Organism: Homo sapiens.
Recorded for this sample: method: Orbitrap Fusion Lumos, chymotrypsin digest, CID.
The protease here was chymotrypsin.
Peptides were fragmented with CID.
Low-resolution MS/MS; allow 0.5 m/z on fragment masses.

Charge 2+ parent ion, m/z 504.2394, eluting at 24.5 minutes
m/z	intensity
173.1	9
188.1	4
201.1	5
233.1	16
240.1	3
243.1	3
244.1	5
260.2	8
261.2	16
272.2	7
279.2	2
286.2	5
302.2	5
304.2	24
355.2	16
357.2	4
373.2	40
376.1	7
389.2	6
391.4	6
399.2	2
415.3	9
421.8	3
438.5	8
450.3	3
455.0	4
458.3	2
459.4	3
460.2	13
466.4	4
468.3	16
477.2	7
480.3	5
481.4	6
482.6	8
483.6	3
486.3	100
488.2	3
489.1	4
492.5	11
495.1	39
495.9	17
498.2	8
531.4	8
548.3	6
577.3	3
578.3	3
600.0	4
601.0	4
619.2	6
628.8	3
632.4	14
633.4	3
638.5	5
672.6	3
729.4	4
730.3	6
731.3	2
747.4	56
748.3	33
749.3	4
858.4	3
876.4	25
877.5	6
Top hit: MEDTAAEKL 99%
Monoisotopic mass: 1006.4641 Da
Precursor mass error: +0.1 ppm
Share of listed intensity explained: 36%
Measured neutral mass: 1006.464 Da
Order not fixed by the main ion series: M1-E2, K8-L9
Identified fragments:
233.1 a_2
260.2 y_2
261.2 b_2
376.1 b_3
389.2 y_3
460.2 y_4
477.2 b_4
495.1 precursor-H2O^2
531.4 y_5
548.3 b_5
619.2 b_6
632.4 y_6
633.4 y_6 M+1
729.4 y_7-H2O
730.3 b_7-H2O
731.3 b_7-H2O M+1
747.4 y_7
876.4 y_8 or b_8